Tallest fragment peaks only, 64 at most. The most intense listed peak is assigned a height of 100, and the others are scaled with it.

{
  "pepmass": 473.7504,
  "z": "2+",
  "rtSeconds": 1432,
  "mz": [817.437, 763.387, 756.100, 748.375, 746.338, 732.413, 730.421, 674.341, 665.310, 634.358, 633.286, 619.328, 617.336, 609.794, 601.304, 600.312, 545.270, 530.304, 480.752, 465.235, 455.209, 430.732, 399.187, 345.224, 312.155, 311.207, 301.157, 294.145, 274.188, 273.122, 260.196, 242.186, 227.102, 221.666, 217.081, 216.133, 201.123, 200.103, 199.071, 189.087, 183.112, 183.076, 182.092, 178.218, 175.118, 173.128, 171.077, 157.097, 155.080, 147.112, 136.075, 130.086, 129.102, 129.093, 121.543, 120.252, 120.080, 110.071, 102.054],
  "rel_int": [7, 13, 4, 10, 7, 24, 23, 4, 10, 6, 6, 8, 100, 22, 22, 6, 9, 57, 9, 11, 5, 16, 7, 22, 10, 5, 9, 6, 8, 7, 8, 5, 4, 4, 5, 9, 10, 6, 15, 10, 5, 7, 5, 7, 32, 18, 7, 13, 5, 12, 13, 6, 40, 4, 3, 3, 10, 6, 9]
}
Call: ESLSGQAVR, secure
Mods: none | Chemical formula: C38H67N13O15 | Calculated monoisotopic mass: 945.4880 Da | Precursor error: -1.8 ppm | Backbone bonds with an ion: 6 of 8
Peak annotations: 102.054 a1 | 173.128 int(SL-28) | 175.118 y1 | 183.112 int(SL-18) | 189.087 a2 | 199.071 b2-18 | 200.103 int(QA) | 201.123 int(SL) | 217.081 b2 | 274.188 y2 | 312.155 b3-18 | 345.224 y3 | 399.187 b4-18 | 465.235 precursor-17(2+) | 530.304 y5 | 600.312 y6-17 | 617.336 y6 | 730.421 y7

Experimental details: Sample source (organism): Homo sapiens. Recorded for this sample: material: retinal pigment epithelium, organelle-enriched fraction; clinical group: no AMD (Minnesota Grading System stage 1). The protease used was trypsin. Acquisition was done on Orbitrap Fusion Lumos.